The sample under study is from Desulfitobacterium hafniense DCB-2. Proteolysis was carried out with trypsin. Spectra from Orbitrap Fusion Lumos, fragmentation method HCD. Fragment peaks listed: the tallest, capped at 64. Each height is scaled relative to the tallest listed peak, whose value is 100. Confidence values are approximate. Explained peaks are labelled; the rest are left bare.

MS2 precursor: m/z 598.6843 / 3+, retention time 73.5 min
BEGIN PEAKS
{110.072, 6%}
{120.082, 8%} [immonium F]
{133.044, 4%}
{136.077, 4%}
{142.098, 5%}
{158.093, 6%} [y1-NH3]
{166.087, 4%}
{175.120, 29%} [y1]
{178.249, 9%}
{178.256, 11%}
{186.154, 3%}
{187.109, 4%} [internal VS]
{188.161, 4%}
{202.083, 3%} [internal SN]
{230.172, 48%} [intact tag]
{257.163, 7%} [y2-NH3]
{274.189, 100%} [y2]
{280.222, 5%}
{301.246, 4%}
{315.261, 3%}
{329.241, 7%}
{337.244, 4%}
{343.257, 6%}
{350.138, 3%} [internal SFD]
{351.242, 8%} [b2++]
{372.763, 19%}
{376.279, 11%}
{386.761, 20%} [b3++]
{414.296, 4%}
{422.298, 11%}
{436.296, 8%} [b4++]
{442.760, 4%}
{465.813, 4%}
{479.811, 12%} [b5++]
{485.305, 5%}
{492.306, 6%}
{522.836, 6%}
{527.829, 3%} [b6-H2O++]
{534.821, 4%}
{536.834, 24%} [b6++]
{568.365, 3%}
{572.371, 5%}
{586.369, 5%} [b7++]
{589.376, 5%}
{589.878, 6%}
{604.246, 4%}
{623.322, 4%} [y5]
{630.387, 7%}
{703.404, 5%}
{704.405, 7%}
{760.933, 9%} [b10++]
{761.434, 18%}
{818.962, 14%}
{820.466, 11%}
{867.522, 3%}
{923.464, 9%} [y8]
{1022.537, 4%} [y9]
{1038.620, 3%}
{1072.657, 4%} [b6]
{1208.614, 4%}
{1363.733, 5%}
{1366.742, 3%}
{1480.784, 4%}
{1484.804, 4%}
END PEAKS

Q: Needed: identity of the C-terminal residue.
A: R = arginine.

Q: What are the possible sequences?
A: [+229.1629]-K[+229.1629]NAVSNVSFDVR
Assignment confidence: very strong

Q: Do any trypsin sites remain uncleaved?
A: 1 left uncut: after K1.